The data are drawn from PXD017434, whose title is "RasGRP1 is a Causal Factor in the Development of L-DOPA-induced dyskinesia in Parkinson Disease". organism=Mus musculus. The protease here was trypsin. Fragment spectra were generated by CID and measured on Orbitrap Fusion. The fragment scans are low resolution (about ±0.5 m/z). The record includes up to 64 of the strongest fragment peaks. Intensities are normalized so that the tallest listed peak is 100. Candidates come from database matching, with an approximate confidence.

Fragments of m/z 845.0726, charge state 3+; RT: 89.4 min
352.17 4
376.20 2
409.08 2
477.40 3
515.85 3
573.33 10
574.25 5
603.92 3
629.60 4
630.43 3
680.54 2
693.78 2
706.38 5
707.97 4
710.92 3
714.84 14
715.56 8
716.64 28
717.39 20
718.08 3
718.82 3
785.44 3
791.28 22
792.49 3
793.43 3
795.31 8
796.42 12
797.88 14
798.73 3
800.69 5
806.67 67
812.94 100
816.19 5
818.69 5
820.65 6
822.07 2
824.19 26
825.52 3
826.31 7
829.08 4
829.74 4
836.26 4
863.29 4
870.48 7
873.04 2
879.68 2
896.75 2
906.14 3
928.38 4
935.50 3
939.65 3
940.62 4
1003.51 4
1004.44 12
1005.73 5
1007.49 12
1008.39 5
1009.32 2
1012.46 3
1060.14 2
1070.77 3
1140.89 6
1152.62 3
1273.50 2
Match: [TMT6plex]-K[TMT6plex]DLTGGDLTS[Phospho]PDASASSC[Carbamidomethyl]GR, probability 0.85
Mods: a TMT 6/10/11-plex tag on the N-terminus, a TMT 6/10/11-plex tag on K1, phosphorylation on S10 and carbamidomethylation on C18
Mass error: +1.1 ppm
Share of listed intensity explained: 11%
Bonds covered: 3 of 19
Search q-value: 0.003
Protein: Neurabin-1 (Ppp1r9a, H3BJD6)
Protein's organism: Mus musculus
Residues the ladder does not order: K1-D7, L8-S10, P11-D12, A13-R20
Fragment matches:
714.84 → b10-H3PO4^2
1007.49 → y10
573.33 → b7^2
795.31 → y8
706.38 → y7-H2O
1008.39 → y10 iso1
935.50 → b15-H3PO4^2